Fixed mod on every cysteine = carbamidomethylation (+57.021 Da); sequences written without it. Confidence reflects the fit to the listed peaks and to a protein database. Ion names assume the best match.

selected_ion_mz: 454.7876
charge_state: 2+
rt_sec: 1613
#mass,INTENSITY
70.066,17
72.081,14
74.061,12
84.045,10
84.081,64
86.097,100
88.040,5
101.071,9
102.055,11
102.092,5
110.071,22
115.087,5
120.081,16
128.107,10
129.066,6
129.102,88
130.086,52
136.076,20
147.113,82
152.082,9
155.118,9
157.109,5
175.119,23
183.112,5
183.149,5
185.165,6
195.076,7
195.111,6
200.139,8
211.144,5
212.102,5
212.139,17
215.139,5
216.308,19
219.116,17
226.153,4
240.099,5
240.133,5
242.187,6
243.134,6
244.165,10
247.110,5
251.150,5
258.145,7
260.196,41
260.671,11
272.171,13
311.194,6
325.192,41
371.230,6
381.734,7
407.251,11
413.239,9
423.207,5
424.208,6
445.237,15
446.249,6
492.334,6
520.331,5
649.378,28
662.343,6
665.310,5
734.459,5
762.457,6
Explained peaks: 147.113 (y1), 260.196 (y2), 407.251 (b3), 520.331 (b4), 260.671 (b4 2+), 649.378 (b5), 325.192 (b5 2+), 762.457 (b6), 381.734 (b6 2+), 129.102 (y1-H2O), 130.086 (y1-NH3), 242.187 (y2-H2O), 371.230 (y3-H2O), 734.459 (y6-H2O), 215.139 (LE-CO internal), 243.134 (LE internal), 251.150 (LH internal), 84.045 (imm. E-H2O), 84.081 (imm. K-NH3), 86.097 (imm. L/I), 102.055 (imm. E), 110.071 (imm. H)
Proposed peptides: {"RLHLELK": "very low", "RIHLEIK": "very low"}
These differ only by I and L, which have the same mass.

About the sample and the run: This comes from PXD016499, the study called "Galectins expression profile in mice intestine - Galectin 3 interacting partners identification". The origin of the sample is Mus musculus. Sample conditions: strain: C57BL/6; material: jejunum enterocytes. The protease here was trypsin. The method of fragmentation was HCD.